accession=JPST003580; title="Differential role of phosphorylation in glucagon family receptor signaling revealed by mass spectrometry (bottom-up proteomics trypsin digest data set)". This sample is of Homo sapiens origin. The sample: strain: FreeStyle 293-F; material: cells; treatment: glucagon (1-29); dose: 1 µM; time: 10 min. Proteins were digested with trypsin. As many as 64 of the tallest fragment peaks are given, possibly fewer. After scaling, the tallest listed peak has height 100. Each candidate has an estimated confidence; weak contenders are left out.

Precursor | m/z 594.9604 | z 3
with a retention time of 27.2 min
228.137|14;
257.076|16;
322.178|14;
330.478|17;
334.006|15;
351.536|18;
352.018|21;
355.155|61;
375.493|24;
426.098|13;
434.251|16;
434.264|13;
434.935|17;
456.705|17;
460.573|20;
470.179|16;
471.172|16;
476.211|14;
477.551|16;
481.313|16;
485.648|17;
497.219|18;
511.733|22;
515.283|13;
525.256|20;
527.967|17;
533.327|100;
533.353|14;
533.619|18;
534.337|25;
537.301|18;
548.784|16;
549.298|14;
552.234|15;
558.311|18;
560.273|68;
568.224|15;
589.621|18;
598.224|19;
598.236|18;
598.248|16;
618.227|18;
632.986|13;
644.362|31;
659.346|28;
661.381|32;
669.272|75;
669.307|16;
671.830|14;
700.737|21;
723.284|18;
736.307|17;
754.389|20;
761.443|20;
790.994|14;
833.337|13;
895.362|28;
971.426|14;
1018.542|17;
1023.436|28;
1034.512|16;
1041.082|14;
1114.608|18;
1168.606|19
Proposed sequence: TAC(cam)HQAPEQVQVLSSK
Conf.: 0.99
Not ruled out: nothing close
Modified residues: carbamidomethylation on C3
Calculated mass: 1781.8730 Da
Precursor mass error: -7.7 ppm
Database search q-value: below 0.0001
Protein match: Cholinephosphotransferase 1 (CHPT1, Q8WUD6)
Organism: Homo sapiens
Precursor neutral mass: 1781.859 Da
Stretches of unproven order: T1-H4, P7-E8, L13-K16
Assigned peaks: y4 = 434.264 | b4 = 470.179 | y5 = 533.327 | y10-NH3^2 = 549.298 | b5 = 598.236 | y6-NH3 = 644.362 | y6 = 661.381 | b6 = 669.272 | b8 = 895.362 | b9 = 1023.436 | y10 = 1114.608 | y11-NH3 = 1168.606